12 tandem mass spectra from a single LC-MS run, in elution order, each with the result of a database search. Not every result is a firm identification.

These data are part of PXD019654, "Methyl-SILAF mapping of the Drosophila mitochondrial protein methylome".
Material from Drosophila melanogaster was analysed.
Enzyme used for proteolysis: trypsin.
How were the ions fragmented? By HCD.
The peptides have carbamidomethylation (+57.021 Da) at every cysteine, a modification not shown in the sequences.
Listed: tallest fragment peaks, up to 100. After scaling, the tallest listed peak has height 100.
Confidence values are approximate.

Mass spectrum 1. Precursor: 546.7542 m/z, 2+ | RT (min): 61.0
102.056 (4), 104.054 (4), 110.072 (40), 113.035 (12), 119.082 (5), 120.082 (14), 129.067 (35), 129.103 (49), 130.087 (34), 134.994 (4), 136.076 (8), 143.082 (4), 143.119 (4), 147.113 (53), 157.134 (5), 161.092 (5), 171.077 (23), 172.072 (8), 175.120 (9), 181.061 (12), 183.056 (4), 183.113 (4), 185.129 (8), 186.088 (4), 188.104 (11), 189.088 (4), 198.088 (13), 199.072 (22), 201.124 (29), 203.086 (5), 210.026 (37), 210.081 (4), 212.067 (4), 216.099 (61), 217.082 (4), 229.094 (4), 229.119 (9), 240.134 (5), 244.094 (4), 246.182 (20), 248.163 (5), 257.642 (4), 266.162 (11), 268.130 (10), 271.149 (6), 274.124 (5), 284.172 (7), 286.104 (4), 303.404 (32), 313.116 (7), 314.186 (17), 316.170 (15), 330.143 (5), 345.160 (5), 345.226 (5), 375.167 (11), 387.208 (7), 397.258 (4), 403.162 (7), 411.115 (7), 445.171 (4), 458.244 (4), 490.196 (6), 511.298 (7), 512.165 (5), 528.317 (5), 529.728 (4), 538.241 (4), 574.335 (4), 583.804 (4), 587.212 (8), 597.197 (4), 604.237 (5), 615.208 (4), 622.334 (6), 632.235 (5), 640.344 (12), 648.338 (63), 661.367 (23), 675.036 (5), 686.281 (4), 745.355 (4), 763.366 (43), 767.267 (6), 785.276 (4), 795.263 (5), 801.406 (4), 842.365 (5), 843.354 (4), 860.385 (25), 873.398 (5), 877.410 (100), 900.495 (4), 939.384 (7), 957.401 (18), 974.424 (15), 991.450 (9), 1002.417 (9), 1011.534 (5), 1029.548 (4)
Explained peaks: 877.410 y8 | 648.338 y6 | 216.099 b2 | 147.113 y1 | 129.103 y1-H2O | 763.366 y7 | 130.087 y1-NH3 | 860.385 y8-NH3 | 199.072 b2-NH3 | 246.182 y2 | 974.424 y9-NH3 | 120.082 imm. F | 198.088 b2-H2O | 188.104 a2 | 991.450 y9 | 403.162 internal-TD[Dehydrated]GF | 313.116 b3-NH3 | 330.143 b3 | 229.094 internal-NN | 538.241 prec-NH3++ | 189.088 internal-DT-CO | 217.082 internal-DT | 445.171 b4 | 745.355 y7-H2O
Shortlist:
  TNNDTD[Dehydrated]GFVK - 0.60
  TNNDT[Dehydrated]DGFVK - 0.25
Localization is not certain.
Source protein: Dihydrolipoyl dehydrogenase (Dld, Q9VVL7)

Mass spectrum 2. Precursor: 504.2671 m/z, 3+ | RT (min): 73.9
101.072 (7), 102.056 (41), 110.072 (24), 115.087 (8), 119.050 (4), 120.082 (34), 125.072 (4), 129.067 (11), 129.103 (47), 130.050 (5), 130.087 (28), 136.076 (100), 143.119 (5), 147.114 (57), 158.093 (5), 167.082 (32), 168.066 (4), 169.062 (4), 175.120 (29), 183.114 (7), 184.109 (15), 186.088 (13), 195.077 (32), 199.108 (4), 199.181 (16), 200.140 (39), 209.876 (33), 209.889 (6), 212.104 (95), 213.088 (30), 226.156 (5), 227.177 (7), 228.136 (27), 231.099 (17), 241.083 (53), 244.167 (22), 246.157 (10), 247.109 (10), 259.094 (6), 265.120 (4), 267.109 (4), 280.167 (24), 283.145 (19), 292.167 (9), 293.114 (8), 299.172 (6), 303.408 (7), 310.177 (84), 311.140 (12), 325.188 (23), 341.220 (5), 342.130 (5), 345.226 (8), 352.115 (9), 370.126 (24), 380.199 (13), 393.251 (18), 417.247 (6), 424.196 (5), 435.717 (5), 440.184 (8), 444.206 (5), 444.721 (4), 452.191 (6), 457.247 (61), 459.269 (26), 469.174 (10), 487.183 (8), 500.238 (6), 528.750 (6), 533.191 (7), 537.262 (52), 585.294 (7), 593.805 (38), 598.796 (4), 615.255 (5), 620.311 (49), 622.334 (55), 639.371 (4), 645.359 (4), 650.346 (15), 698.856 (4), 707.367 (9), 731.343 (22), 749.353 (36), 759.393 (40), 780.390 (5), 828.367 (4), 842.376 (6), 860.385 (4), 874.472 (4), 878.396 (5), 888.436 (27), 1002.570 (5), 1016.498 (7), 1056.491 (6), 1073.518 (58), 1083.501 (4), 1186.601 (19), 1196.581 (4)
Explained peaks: 136.076 imm. Y | 212.104 b2 | 1073.518 y9 | 622.334 y5 | 537.262 y9++ | 102.056 imm. E | 759.393 y6 | 200.140 internal-NI-CO | 593.805 y10++ | 195.077 b2-NH3 | 175.120 y1 | 228.136 internal-NI | 888.436 y7 | 459.269 y4 | 110.072 imm. H | 325.188 b3 | 1186.601 y10 | 199.181 internal-II-CO | 650.346 y11++ | 184.109 a2 | 380.199 y6++ | 186.088 internal-GQ | 246.157 y2 | 707.367 y12++ | 345.226 y3 | 1016.498 y8 | 101.072 imm. Q | 585.294 y10-NH3++ | 227.177 internal-II | 500.238 y8-NH3++ | 1056.491 y9-NH3 | 452.191 internal-GQEH | 299.172 internal-IGQ | 528.750 y9-NH3++ | 158.093 y1-NH3 | 435.717 y7-H2O++ | 341.220 internal-NII | 698.856 y12-NH3++ | 444.721 y7++ | 267.109 internal-EH
Shortlist:
  PNIIGQEHYNVAR - 0.99
Matched intensity: 49%
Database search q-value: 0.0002

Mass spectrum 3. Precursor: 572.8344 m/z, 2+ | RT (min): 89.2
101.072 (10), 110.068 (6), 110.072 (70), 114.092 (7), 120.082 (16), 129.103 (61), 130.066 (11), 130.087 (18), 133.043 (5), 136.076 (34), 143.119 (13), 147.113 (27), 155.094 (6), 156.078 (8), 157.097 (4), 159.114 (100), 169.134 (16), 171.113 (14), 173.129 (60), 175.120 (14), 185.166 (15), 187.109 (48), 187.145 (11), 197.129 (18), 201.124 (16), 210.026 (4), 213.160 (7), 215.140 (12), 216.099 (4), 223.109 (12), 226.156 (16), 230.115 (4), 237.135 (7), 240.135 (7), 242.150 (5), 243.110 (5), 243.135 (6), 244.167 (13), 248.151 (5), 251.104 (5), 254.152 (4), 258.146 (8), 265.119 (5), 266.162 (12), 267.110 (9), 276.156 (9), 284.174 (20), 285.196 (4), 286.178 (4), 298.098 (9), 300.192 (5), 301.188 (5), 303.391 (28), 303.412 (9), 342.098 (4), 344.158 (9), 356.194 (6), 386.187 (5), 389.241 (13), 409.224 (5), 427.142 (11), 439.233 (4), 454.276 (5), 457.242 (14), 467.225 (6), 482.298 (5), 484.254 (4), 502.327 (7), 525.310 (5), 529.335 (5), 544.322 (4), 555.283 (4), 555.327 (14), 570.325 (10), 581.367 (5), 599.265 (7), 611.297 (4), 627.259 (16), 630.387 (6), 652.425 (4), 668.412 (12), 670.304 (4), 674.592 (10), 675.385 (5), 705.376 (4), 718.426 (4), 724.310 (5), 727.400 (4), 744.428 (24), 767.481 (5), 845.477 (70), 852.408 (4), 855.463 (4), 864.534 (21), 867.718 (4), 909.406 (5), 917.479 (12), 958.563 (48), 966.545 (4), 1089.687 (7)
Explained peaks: 159.114 a2 | 845.477 y7 | 129.103 y1-H2O | 187.109 b2 | 958.563 y8 | 147.113 y1 | 744.428 y6 | 130.087 y1-NH3 | 457.242 internal-ITNQ | 389.241 y3 | 101.072 imm. Q | 276.156 y2 | 344.158 internal-TNQ | 258.146 y2-H2O | 502.327 y4 | 630.387 y5 | 356.194 internal-NQL | 300.192 b3 | 727.400 y6-NH3
Shortlist:
  SVITNQLLEK - 0.99
Matched intensity: 38%
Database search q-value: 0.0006
Source protein: Bleomycin hydrolase (Dmel\CG1440, X2JEJ0)

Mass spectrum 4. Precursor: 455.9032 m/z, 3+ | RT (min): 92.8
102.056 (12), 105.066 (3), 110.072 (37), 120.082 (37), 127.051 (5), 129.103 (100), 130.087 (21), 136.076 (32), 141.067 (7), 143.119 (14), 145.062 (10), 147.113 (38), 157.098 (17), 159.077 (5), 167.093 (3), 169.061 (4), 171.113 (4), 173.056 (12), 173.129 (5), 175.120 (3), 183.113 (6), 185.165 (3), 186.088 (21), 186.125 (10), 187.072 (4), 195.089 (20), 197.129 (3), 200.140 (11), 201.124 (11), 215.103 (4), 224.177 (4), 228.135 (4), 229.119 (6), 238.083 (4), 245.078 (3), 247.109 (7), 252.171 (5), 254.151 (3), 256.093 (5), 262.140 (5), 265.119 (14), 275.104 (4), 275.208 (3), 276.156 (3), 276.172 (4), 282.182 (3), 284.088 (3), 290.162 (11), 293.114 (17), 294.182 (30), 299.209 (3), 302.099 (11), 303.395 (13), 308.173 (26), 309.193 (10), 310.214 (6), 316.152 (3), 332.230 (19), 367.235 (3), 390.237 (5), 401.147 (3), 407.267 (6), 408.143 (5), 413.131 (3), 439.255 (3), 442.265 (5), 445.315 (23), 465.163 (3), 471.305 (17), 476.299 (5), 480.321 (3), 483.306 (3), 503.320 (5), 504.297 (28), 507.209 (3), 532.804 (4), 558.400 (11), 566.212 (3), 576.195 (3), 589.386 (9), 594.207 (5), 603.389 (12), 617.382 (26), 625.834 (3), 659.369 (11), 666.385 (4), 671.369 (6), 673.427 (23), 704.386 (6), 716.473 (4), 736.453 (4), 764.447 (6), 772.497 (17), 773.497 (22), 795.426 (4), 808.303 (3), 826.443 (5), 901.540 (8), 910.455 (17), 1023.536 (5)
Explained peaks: 129.103 y1-H2O | 147.113 y1 | 136.076 imm. Y | 673.427 y6 | 445.315 y4 | 130.087 y1-NH3 | 332.230 y3 | 772.497 y7 | 173.056 b2 | 102.056 imm. E | 558.400 y5 | 302.099 b3 | 145.062 a2 | 901.540 y8 | 594.207 b5 | 442.265 y8-H2O++ | 532.804 y9++ | 566.212 a5 | 625.834 y11++ | 465.163 b4 | 299.209 internal-LGK | 808.303 b7 | 284.088 b3-H2O | 507.209 internal-YEVD | 576.195 b5-H2O | 275.208 y2
Shortlist:
  N[Deamidated]GEYEVDILGKK - 0.99
Matched intensity: 37%
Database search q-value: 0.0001

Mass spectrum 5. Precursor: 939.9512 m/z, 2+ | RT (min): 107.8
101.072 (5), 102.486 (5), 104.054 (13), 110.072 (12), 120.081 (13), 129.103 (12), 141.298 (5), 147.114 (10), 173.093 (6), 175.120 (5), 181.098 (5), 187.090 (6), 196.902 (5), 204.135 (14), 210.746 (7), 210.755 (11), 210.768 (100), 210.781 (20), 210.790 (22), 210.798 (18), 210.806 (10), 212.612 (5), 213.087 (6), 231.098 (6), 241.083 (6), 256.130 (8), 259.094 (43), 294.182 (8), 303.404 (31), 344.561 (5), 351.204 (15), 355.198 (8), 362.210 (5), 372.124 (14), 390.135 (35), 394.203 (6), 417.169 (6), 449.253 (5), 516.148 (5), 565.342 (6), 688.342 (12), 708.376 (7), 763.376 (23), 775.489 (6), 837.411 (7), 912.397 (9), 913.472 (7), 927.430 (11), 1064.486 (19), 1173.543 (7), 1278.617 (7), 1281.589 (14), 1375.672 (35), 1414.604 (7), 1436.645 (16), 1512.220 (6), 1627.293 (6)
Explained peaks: 259.094 b2 | 390.135 b3 | 1375.672 y12 | 1064.486 y9 | 351.204 y3 | 204.135 y2 | 372.124 b3-H2O | 120.081 imm. F | 104.054 imm. M | 110.072 imm. H | 688.342 y12++ | 129.103 y1-H2O | 927.430 y8 | 147.114 y1 | 1414.604 b12 | 1278.617 y11 | 241.083 b2-H2O | 231.098 a2 | 449.253 internal-PTIH
Shortlist:
  EEMLPTIHSCSEIFGK as its M+1 isotope - 0.99
Matched intensity: 40%
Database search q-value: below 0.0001
Source protein: glycerol kinase (Gk2, Q961K9)

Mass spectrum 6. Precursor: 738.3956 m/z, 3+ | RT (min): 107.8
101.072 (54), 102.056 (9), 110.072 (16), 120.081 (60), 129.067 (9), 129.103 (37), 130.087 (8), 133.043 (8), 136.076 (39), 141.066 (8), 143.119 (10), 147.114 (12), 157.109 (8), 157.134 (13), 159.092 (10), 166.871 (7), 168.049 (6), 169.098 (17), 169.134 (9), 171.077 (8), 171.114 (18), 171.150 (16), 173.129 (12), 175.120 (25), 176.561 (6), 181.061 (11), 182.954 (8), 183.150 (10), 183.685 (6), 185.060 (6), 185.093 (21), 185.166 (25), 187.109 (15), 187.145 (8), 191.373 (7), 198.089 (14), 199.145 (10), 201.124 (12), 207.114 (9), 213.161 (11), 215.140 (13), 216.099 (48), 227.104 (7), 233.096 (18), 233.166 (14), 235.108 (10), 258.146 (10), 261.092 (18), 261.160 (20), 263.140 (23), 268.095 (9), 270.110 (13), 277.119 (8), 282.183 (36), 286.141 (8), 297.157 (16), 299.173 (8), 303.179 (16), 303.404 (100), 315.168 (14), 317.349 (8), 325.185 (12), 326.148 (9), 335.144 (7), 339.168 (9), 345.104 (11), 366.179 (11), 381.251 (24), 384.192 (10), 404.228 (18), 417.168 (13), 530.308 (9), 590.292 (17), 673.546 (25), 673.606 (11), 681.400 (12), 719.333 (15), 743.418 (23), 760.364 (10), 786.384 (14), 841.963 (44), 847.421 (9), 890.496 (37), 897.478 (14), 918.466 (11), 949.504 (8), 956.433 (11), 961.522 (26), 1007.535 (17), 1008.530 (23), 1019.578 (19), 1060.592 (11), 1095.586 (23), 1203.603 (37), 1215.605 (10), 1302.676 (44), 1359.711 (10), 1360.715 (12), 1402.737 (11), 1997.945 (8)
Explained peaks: 101.072 imm. Q | 841.963 y16++ | 1302.676 y12 | 1203.603 y11 | 175.120 y1 | 404.228 y3 | 169.098 b2-H2O | 590.292 y5 | 297.157 b3-H2O | 303.179 y2 | 719.333 y6 | 187.109 b2 | 315.168 b3 | 897.478 y17-NH3++ | 918.466 y8 | 384.192 b4-H2O | 102.056 imm. E | 157.109 y1-H2O | 949.504 y18++
Shortlist:
  VSQSQPALVVGDIAKEADTQR as its M+1 isotope - 0.99
Matched intensity: 24%
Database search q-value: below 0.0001

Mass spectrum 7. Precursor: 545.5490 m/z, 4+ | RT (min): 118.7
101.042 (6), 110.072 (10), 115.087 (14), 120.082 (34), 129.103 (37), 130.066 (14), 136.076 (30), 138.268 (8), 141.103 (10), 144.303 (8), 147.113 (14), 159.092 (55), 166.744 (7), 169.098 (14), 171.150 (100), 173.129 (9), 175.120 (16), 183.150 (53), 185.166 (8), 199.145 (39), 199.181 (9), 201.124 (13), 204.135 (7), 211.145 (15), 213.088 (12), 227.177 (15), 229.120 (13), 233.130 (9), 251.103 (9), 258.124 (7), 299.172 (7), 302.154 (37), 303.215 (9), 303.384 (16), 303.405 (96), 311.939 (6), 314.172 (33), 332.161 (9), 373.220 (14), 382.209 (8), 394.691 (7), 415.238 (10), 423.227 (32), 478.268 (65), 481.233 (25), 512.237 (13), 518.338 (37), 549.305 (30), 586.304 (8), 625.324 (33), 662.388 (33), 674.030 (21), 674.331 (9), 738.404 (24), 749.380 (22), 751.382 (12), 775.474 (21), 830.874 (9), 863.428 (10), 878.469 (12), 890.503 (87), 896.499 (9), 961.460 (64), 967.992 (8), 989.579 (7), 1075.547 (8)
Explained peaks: 961.460 y7 | 159.092 imm. W | 129.103 b2++ | 662.388 b6-NH3 | 481.233 y7++ | 749.380 y5 | 175.120 y1 | 303.215 y2 | 586.304 y9++
Shortlist:
  KKPPLDWAAPLPDWMEKR as its M+1 isotope - 0.80

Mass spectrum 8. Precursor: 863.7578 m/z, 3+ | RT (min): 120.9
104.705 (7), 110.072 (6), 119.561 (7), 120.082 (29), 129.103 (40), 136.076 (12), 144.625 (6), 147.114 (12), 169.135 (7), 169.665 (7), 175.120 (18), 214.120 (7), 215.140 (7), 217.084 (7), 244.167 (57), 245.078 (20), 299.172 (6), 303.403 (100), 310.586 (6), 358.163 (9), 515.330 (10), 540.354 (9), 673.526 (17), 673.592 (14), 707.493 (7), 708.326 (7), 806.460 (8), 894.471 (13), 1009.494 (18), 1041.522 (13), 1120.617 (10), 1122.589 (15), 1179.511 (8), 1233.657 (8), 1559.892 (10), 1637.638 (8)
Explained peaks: 120.082 imm. F | 245.078 b2 | 175.120 y1 | 1009.494 y8 | 1122.589 y9 | 894.471 y7 | 136.076 imm. Y | 515.330 y4 | 358.163 b3 | 1233.657 y10-NH3 | 217.084 a2
Shortlist:
  DELENKPFDYSKLDTYDILNR as its M+1 isotope - 0.65
  DELEN[Deamidated]KPFDYSKLDTYDILNR - 0.25
Deamidation and a 13C precursor both add about 1 Da.
Source protein: MICOS complex subunit Mic60 (Mitofilin, P91928)

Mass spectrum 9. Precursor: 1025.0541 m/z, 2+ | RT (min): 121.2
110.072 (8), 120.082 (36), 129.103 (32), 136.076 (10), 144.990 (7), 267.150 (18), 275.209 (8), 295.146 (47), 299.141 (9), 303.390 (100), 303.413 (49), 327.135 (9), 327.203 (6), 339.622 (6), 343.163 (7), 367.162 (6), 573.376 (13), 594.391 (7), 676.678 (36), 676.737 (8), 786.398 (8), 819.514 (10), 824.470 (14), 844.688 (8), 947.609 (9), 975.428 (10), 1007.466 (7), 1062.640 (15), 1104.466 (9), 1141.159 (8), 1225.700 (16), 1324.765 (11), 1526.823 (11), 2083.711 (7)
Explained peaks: 295.146 b2 | 120.082 imm. F | 129.103 y1-H2O | 267.150 a2 | 1225.700 y10 | 1062.640 y9 | 573.376 y5 | 1324.765 y11 | 1526.823 y13 | 136.076 imm. Y | 819.514 y7 | 947.609 y8 | 275.209 y2 | 343.163 internal-VQD
Shortlist:
  FFVQDSVYDKFVGQLKK as its M+1 isotope - 0.99
Matched intensity: 43%
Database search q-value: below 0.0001
Source protein: Succinate-semialdehyde dehydrogenase (Ssadh, Q9VBP6)

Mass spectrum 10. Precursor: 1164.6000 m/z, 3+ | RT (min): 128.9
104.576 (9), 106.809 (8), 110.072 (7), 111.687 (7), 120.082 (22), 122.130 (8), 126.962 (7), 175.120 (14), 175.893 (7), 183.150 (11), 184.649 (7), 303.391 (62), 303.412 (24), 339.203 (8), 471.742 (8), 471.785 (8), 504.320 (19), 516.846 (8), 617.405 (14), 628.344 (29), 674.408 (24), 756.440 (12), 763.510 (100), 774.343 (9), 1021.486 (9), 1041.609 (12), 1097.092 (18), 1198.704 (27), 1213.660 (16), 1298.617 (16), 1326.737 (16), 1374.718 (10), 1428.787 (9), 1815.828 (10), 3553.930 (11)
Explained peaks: 628.344 y5 | 120.082 imm. F | 1097.092 y20++ | 1298.617 b12 | 1213.660 y11 | 1326.737 y12 | 175.120 y1 | 756.440 y6 | 1041.609 y9 | 183.150 a2 | 110.072 imm. H
Shortlist:
  LPAATSTHEDFQPGTLFHN[Deamidated]VLGDTIAKPEQVR as its M+1 isotope - 0.60

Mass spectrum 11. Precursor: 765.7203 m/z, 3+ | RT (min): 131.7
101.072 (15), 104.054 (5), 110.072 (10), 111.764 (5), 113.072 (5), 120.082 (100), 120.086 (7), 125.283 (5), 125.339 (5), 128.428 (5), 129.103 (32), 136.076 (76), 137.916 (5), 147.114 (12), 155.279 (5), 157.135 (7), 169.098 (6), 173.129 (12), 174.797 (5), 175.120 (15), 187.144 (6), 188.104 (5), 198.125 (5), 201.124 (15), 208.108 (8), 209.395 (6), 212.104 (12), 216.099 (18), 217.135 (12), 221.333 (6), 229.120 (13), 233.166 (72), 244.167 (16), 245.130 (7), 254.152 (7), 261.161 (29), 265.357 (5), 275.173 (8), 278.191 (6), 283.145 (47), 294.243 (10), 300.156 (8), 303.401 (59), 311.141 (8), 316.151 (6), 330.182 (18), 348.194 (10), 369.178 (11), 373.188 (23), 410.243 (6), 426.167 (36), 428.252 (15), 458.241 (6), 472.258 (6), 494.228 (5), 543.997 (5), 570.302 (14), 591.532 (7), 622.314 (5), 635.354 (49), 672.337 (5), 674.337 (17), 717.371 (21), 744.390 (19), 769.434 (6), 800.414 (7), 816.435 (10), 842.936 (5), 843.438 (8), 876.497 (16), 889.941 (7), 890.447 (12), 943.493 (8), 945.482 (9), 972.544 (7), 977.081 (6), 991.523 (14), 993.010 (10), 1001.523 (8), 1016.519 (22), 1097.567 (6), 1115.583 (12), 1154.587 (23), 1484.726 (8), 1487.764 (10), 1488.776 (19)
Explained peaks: 120.082 imm. F | 136.076 imm. Y | 635.354 y5 | 283.145 a2 | 426.167 b3 | 1154.587 y9 | 876.497 y7 | 175.120 y1 | 101.072 imm. Q | 991.523 y8 | 300.156 internal-DLA | 843.438 y14++ isotope | 311.141 b2 | 316.151 internal-SID | 842.936 y14++ | 494.228 internal-DSKY
Shortlist:
  YFDLASIDSKYDQLPYSIR as its M+1 isotope - 0.99
Matched intensity: 35%
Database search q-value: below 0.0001

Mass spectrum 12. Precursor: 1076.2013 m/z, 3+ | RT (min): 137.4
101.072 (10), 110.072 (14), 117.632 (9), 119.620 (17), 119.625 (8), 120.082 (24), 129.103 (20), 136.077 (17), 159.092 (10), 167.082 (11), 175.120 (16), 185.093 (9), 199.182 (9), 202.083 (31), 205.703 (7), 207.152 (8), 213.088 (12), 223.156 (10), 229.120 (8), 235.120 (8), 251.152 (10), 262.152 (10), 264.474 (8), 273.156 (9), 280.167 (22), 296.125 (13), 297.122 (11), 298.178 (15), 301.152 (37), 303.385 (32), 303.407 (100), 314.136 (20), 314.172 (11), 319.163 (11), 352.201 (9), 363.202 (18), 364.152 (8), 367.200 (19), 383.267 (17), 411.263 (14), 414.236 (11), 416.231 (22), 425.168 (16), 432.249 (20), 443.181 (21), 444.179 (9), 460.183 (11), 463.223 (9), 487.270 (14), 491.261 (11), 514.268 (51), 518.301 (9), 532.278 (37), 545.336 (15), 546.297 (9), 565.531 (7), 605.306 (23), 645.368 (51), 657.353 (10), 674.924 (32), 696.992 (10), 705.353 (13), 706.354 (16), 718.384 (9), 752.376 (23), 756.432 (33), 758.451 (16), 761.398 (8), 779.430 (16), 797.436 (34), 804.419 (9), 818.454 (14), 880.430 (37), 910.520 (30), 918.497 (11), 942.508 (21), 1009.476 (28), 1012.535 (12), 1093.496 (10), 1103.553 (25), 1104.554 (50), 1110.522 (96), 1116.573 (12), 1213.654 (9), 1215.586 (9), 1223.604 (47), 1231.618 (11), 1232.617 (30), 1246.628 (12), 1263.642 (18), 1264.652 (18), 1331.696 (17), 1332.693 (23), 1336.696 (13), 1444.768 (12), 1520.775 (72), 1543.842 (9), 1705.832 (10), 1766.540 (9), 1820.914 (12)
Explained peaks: 1110.522 y9 | 1520.775 y13 | 1223.604 y10 | 880.430 y7 | 301.152 b3 | 756.432 b7 | 202.083 b2 | 1009.476 y8 | 120.082 imm. F | 605.306 y5 | 752.376 y6 | 280.167 internal-PSL-H2O | 443.181 internal-PDTE | 942.508 b8 | 314.136 internal-PDT | 363.202 y3 | 1264.652 b11 isotope | 1263.642 b11 | 175.120 y1 | 298.178 internal-PSL | 411.263 internal-PSLI | 296.125 internal-PDT-H2O | 1336.696 y11 | 1246.628 b11-NH3 | 1116.573 b10 | 414.236 b4 | 491.261 y4 | 1093.496 y9-NH3 | 657.353 b6 | 262.152 y2 | 1705.832 b15 | 101.072 imm. Q | 159.092 imm. W | 273.156 a3
Shortlist:
  SNVIDKVWSSFPDTEPSLITEQFNQTSR as its M+1 isotope - 0.99
Matched intensity: 41%
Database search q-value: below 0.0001
Source protein: polyribonucleotide nucleotidyltransferase (PNPase, Q5U1D1)